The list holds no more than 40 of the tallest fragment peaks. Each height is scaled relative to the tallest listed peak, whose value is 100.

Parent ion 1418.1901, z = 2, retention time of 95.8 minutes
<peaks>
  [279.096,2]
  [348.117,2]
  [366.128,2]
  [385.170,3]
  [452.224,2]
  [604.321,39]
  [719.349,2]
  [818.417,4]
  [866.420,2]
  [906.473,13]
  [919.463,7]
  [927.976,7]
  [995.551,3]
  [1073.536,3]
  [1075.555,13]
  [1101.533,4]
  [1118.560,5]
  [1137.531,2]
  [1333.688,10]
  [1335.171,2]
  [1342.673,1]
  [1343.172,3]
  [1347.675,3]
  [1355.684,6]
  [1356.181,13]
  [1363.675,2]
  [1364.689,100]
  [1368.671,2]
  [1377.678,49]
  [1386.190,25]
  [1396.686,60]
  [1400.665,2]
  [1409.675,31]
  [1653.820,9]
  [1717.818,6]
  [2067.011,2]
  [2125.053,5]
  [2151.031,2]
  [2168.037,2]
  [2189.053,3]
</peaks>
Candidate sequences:
  VM[+15.9949]GFIGGTSDRPAPISDK[+43.0058]EVDAIMNR 35%
Neutral mass: 2834.366 Da
Interpreted peaks:
- y5, 604.321
- parent-NH3²⁺, 1409.675
- parent-CH4SO²⁺, 1386.190
- b17-CH4SO, 1653.820
- y16²⁺, 927.976
- y16-NH3²⁺, 919.463
- b17, 1717.818
- y9, 1118.560
- y9-NH3, 1101.533
- y7, 818.417
- b11-CH4SO, 1073.536
- b11, 1137.531
- y6, 719.349

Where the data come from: Proteins were cut into peptides with trypsin. Mass spectrometer Q Exactive HF, fragmentation HCD.